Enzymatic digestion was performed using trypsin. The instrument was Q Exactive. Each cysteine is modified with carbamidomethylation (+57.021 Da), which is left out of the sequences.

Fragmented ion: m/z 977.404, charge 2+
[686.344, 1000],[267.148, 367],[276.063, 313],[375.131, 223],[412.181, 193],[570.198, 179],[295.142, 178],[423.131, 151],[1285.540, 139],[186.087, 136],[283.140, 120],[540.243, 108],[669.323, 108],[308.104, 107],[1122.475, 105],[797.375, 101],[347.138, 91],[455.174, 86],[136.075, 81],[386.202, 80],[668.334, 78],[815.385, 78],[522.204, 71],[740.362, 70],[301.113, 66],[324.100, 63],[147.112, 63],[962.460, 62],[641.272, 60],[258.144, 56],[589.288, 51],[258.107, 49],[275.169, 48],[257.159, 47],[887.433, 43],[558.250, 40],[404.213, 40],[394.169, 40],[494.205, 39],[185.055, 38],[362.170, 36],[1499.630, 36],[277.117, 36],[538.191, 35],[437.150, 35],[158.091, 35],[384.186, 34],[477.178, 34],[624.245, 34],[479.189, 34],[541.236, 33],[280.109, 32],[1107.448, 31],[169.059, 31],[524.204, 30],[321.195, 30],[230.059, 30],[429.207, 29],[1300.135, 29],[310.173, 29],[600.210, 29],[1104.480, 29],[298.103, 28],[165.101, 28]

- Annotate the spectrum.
  y1 147.112
y2 275.169
y3 404.213
y5 589.288
y6 686.344
y7 815.385
y8 962.460
y9 1122.475
y10 1285.540
y12 1499.630
b2 295.142
b3 455.174
b4 570.198
y2-H2O 257.159
y2-NH3 258.144
y3-H2O 386.202
y6-H2O 668.334
y6-NH3 669.323
y7-H2O 797.375
y9-H2O 1104.480
a2 267.148
internal-GQ-CO 158.091
internal-GQ 186.087
internal-QE 258.107
internal-CD 276.063
internal-FE 277.117
internal-FC-CO 280.109
internal-PGQ 283.140
internal-FC 308.104
internal-YC 324.100
internal-CDV 375.131
internal-EPGQ 412.181
internal-FCD 423.131
internal-CFE 437.150
internal-CDVY 538.191
internal-YCFE 600.210
immonium Y 136.075

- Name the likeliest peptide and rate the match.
  FFCDVYCFEPGQEQK (confident, 99%)

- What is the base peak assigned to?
  Assignment for m/z 686.344: y6, i.e. the last 6 residues (PGQEQK), charge 1+.

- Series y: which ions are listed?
  y1, y2, y3, y5, y6, y7, y8, y9, y10 and y12.

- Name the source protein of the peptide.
  Cupin type-2 domain-containing protein (NITMOv2_3236, A0A0K2GFA1), residues 28 to 42.

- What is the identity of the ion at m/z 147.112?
  Ion y1 is the peak at m/z 147.112: the last residue (K), charge 1+.